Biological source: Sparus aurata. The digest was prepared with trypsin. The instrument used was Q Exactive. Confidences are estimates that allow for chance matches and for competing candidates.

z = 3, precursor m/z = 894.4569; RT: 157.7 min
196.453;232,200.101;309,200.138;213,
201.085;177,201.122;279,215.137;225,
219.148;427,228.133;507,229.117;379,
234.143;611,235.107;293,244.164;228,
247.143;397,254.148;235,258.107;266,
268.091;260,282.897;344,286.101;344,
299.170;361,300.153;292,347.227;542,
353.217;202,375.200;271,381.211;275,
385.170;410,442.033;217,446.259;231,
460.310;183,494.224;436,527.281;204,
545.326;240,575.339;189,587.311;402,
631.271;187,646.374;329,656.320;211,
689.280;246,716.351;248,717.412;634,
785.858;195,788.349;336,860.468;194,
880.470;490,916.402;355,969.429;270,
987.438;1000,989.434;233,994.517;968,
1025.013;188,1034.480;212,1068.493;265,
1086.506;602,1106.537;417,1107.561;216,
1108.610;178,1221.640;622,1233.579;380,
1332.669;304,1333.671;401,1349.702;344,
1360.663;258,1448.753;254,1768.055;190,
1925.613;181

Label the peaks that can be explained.
234.14 y2, 347.23 y3, 460.31 y4, 575.34 y5, 646.37 y6, 717.41 y7, 880.47 y8, 994.52 y9, 1221.64 y11, 1349.70 y12, 1448.75 y13, 200.10 b2, 299.17 b3, 527.28 b5, 656.32 b6, 916.40 b8, 987.44 b9, 1086.51 b10, 1233.58 b11, 381.21 b4-NH3, 969.43 b9-H2O, 1068.49 b10-H2O, 200.14 int(VQ-CO), 201.09 int(EA), 201.12 int(LS), 219.15 int(VF-CO), 228.13 int(VQ), 229.12 int(VE), 235.11 int(YA), 247.14 int(VF), 258.11 int(AAD), 300.15 int(EAV), 375.20 int(FVQ)

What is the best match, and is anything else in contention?
QAVVEEMEAVFVQNLNYAADILSK
Conf.: almost certain

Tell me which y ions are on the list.
y2, y3, y4, y5, y6, y7, y8, y9, y11, y12 and y13.

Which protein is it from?
Putative hydroxypyruvate isomerase (HYI, A0A671X8A8), residues 119 to 142.

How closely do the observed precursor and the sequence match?
With a calculated m/z of 894.4545, the error comes to +2.6 ppm.